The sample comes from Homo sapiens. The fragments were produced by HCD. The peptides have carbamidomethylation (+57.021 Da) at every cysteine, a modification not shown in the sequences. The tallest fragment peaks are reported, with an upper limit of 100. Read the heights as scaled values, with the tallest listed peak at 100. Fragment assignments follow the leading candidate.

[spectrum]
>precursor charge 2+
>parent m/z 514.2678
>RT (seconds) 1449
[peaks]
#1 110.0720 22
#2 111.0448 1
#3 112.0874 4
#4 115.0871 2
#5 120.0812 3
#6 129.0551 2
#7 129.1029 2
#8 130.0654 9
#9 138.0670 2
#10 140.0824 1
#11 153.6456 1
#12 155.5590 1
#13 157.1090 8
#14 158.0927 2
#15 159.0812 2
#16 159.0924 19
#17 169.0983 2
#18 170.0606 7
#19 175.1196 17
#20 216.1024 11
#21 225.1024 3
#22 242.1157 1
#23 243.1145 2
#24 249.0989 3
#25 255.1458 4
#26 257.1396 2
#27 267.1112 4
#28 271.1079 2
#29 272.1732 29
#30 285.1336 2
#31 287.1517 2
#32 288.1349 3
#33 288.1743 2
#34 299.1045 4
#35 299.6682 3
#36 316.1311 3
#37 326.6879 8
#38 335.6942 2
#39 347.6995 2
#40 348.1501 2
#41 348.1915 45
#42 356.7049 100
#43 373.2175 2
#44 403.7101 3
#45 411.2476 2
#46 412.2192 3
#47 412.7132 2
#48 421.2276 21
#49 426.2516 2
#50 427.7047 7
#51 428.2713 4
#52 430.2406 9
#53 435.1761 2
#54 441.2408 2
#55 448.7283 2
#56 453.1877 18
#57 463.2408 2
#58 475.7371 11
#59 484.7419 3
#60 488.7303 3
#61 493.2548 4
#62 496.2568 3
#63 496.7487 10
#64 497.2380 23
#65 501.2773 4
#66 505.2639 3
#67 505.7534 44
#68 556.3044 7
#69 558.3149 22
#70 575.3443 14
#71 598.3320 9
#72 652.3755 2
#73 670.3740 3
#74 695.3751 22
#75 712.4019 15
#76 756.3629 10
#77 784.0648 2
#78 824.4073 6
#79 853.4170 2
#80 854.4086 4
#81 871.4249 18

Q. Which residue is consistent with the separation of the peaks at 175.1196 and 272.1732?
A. The difference is 97.0536, which corresponds to proline (P), residue mass 97.0528.

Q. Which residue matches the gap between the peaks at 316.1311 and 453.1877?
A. The residue matching the gap of 137.0566 is histidine (H), residue mass 137.0589.

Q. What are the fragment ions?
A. [(175.1196, "y1"), (272.1732, "y2"), (428.2713, "y3"), (575.3443, "y4"), (288.1743, "y4^2"), (712.4019, "y5"), (356.7049, "y5^2"), (421.2276, "y6^2"), (316.1311, "b2"), (453.1877, "b3"), (756.3629, "b5"), (853.4170, "b6"), (157.1090, "y1-18"), (158.0927, "y1-17"), (255.1458, "y2-17"), (411.2476, "y3-17"), (558.3149, "y4-17"), (695.3751, "y5-17"), (348.1915, "y5-17^2"), (412.2192, "y6-18^2"), (412.7132, "y6-17^2"), (435.1761, "b3-18"), (288.1349, "a2"), (505.2639, "precursor-18^2"), (505.7534, "precursor-17^2"), (249.0989, "internal EH-18"), (257.1396, "internal HF-28"), (267.1112, "internal EH"), (285.1336, "internal HF"), (441.2408, "internal HFR"), (110.0720, "Imm-H"), (112.0874, "Imm-R-17"), (120.0812, "Imm-F"), (159.0924, "Imm-W")]

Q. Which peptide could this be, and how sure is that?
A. WEHFRPR (confidence 99%)